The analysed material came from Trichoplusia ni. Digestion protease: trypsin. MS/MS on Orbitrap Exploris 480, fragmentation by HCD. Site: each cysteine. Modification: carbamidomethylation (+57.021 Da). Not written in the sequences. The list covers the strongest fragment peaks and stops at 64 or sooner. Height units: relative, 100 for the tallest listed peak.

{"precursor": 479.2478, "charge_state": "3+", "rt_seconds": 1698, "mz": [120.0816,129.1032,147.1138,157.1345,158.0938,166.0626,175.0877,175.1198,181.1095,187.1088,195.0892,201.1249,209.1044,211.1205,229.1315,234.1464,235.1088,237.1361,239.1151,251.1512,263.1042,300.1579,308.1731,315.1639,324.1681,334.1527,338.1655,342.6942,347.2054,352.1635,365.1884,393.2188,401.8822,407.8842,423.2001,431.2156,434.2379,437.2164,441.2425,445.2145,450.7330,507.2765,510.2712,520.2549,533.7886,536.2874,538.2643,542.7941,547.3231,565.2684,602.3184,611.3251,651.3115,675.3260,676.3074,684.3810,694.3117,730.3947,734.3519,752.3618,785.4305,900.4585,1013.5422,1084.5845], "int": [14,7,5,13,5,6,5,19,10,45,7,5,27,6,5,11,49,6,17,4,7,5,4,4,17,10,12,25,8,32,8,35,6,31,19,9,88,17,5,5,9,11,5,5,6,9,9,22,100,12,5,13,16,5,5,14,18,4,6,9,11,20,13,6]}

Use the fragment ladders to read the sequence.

A neutral mass of 1434.722 Da follows from the precursor at m/z 479.2478 with charge 3+.

y series (read from the C-terminus; start 19.018, water plus a proton):
y1 175.1198: +156.1020 = R
y3 347.2054: +172.0856 = a gap that could be A + T
y4 434.2379: +87.0325 = S
y5 547.3231: +113.0852 = L/I
y6 684.3810: +137.0579 = H
y7 785.4305: +101.0495 = T
y8 900.4585: +115.0280 = D
y9 1013.5422: +113.0837 = L/I
y10 1084.5845: +71.0423 = A
Step from the last y ion to MH+: 351.14 = residues left unassigned

b ions, from the N-terminus, starting at a proton (1.007):
b(n) 352.1635: +351.1562 = residues left unassigned
b(n) 423.2001: +71.0366 = A
b(n) 536.2874: +113.0873 = L/I
b(n) 651.3115: +115.0241 = D
b(n) 752.3618: +101.0503 = T

Sequence with mass gaps: <351.1562>ALDTHLS<172.0856>R. L is written for L/I.

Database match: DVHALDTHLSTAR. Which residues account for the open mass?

DVH weighs 351.154, for the gap of 351.1562.
TA weighs 172.085, for the gap of 172.0856.
Whole peptide: calculated 1434.722 Da, measured 1434.722.

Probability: 99%
Annotated peaks: 158.0938: y1-NH3 | 175.1198: y1 | 181.1095: int(HA-CO) | 187.1088: a2 | 201.1249: int(LS) | 209.1044: int(HA) | 211.1205: int(TH-CO) | 229.1315: y2-NH3 | 237.1361: int(VH) | 239.1151: int(TH) | 251.1512: int(HL) | 300.1579: int(ALD) | 308.1731: int(VHA) | 324.1681: a3 | 334.1527: b3-H2O | 342.6942: y6²⁺ | 347.2054: y3 | 352.1635: b3 | 393.2188: y7²⁺ | 407.8842: y11³⁺ | 423.2001: b4 | 434.2379: y4 | 437.2164: int(HALD) | 445.2145: b8²⁺ | 450.7330: y8²⁺ | 507.2765: y9²⁺ | 533.7886: y10-H2O²⁺ | 536.2874: b5 | 542.7941: y10²⁺ | 547.3231: y5 | 602.3184: y11-H2O²⁺ | 611.3251: y11²⁺ | 651.3115: b6 | 684.3810: y6 | 734.3519: b7-H2O | 752.3618: b7 | 785.4305: y7 | 900.4585: y8 | 1013.5422: y9 | 1084.5845: y10